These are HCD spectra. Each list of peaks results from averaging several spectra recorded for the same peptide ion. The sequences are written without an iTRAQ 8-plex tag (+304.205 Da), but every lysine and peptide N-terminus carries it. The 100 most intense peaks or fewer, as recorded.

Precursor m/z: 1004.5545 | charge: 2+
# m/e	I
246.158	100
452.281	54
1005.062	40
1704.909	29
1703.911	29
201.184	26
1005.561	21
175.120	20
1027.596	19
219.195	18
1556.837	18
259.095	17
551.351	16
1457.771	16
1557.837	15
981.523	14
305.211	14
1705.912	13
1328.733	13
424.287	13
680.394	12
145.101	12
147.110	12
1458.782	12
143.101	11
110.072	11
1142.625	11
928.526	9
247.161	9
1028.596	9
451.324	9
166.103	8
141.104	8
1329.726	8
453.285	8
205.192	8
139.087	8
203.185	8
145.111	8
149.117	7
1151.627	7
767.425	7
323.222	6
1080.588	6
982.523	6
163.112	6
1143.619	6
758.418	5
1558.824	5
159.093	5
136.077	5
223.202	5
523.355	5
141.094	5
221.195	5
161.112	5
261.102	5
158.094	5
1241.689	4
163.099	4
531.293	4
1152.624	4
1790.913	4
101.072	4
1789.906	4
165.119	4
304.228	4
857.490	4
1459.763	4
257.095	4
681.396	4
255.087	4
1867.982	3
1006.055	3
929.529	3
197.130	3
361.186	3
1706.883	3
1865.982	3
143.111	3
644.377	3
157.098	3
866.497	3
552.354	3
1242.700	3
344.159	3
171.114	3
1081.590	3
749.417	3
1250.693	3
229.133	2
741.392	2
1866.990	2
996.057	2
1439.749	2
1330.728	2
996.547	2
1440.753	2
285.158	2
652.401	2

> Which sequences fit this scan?
FVESVDVAVNLGIDAR (prob. 0.99)

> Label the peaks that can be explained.
175.120 [y1] | 246.158 [y2] | 361.186 [y3] | 531.293 [y5] | 644.377 [y6] | 758.418 [y7] | 857.490 [y8] | 928.526 [y9] | 1027.596 [y10] | 1142.625 [y11] | 1241.689 [y12] | 1328.733 [y13] | 1457.771 [y14] | 1556.837 [y15] | 452.281 [b1] | 551.351 [b2] | 680.394 [b3] | 767.425 [b4] | 866.497 [b5] | 981.523 [b6] | 1080.588 [b7] | 1151.627 [b8] | 1250.693 [b9] | 158.094 [y1-NH3] | 229.133 [y2-NH3] | 344.159 [y3-NH3] | 741.392 [y7-NH3] | 1439.749 [y14-H2O] | 749.417 [b4-H2O] | 424.287 [a1] | 523.355 [a2] | 652.401 [a3] | 996.057 [prec-NH3++] | 171.114 [VA internal] | 285.158 [AVN internal] | 305.211 [intact tag] | 247.161 [y2 iso1] | 453.285 [b1 iso1] | 552.354 [b2 iso1] | 681.396 [b3 iso1] | 929.529 [y9 iso1] | 982.523 [b6 iso1] | 996.547 [prec-NH3++ iso1] | 1028.596 [y10 iso1] | 1081.590 [b7 iso1] | 1143.619 [y11 iso1] | 1152.624 [b8 iso1] | 1242.700 [y12 iso1] | 1329.726 [y13 iso1] | 1330.728 [y13 iso2] | 1440.753 [y14-H2O iso1] | 1458.782 [y14 iso1] | 1459.763 [y14 iso2] | 1557.837 [y15 iso1] | 1558.824 [y15 iso2]

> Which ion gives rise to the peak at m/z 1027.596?
m/z 1027.596 is identified as y10, representing the last 10 residues (VAVNLGIDAR), charge 1+.

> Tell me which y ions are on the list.
y1, y2, y3, y5, y6, y7, y8, y9, y10, y11, y12, y13, y14 and y15.

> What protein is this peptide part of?
Large ribosomal subunit protein uL1 (rplA, P0A7L0), residues 38 to 53.

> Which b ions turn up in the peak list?
b1, b2, b3, b4, b5, b6, b7, b8 and b9.